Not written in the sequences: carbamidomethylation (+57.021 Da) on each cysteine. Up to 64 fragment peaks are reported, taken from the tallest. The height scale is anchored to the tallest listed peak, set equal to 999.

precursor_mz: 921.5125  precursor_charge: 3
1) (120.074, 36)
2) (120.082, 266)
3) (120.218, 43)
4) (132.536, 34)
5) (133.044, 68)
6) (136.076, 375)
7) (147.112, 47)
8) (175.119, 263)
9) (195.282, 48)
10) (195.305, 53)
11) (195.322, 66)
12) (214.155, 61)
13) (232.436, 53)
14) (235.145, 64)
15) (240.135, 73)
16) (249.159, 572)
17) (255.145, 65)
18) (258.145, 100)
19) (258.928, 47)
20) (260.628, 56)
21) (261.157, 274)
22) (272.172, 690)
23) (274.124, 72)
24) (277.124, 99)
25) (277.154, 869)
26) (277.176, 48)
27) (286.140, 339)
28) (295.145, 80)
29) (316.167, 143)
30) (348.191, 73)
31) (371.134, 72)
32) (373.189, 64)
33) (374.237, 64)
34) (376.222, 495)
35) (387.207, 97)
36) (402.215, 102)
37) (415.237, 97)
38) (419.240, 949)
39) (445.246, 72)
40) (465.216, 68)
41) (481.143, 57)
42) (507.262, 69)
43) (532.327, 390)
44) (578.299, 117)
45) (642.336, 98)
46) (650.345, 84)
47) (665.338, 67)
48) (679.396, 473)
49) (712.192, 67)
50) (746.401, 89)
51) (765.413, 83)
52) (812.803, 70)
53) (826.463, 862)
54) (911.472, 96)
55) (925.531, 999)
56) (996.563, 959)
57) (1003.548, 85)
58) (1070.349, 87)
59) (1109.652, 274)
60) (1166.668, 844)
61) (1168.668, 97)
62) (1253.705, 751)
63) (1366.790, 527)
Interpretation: LYVMASVFVCLLLSGLAVFFLFPR
Match confidence: firm
Molecular formula: C136H208N28O29S2
Share of listed intensity explained: 82%
Taxon: Homo sapiens
Measured neutral mass: 2761.516 Da
Peak labels: 120.082 F immonium, 133.044 C(cam) immonium, 136.076 Y immonium, 175.119 y1, 240.135 ASV-H2O internal, 249.159 a2, 255.145 y2-NH3, 258.145 ASV internal, 272.172 y2, 274.124 CL internal, 277.154 b2, 295.145 FF internal, 373.189 VCL internal, 376.222 b3, 387.207 CLL internal, 402.215 y3-NH3, 419.240 y3, 465.216 YVMA internal, 507.262 b4, 532.327 y4, 578.299 b5, 665.338 b6, 679.396 y5, 746.401 b7-H2O, 826.463 y6, 911.472 b8, 925.531 y7, 996.563 y8, 1109.652 y9, 1166.668 y10, 1253.705 y11, 1366.790 y12

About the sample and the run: The material is from Homo sapiens. The protein sample was treated with trypsin for digestion. Peptides were fragmented with HCD.